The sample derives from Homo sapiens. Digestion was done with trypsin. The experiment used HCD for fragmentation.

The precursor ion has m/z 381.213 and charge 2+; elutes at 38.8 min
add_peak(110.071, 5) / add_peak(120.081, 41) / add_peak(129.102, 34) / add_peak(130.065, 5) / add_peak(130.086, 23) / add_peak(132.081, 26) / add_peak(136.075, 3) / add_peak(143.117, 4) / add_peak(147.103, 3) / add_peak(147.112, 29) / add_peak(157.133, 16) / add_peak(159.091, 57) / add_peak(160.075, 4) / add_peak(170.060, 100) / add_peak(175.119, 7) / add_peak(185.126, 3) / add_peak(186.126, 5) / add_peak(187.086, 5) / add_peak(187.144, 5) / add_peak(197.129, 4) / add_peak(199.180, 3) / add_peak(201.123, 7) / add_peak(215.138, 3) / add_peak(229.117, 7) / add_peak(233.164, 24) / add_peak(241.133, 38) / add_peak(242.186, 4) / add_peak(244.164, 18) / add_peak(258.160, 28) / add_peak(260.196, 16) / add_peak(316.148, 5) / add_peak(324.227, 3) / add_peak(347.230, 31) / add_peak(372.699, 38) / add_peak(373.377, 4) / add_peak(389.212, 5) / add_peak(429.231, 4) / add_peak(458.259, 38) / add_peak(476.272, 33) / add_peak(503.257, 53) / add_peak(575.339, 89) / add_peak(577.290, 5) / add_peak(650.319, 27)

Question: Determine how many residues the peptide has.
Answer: Peptide length = 6 residues.

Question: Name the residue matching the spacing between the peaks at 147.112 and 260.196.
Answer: Between the peaks lies a gap of 113.084, matching leucine or isoleucine (L/I), for which the residue mass is 113.084.

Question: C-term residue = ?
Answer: Residue: lysine (K).

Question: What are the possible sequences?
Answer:
1) WVESLK | 0.99

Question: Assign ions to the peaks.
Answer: y1-H2O at 129.102; y1-NH3 at 130.086; y1 at 147.112; imm W at 159.091; int SL at 201.123; int VE at 229.117; y2-H2O at 242.186; a2 at 258.160; y2 at 260.196; int VES at 316.148; y3 at 347.230; parent-NH3²⁺ at 372.699; int VESL at 429.231; y4-H2O at 458.259; y4 at 476.272; y5 at 575.339

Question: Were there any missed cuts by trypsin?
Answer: Zero.

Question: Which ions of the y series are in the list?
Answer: y1, y2, y3, y4 and y5.

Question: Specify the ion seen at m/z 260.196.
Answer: Ion y2 is the peak at m/z 260.196: the last 2 residues (LK), charge 1+.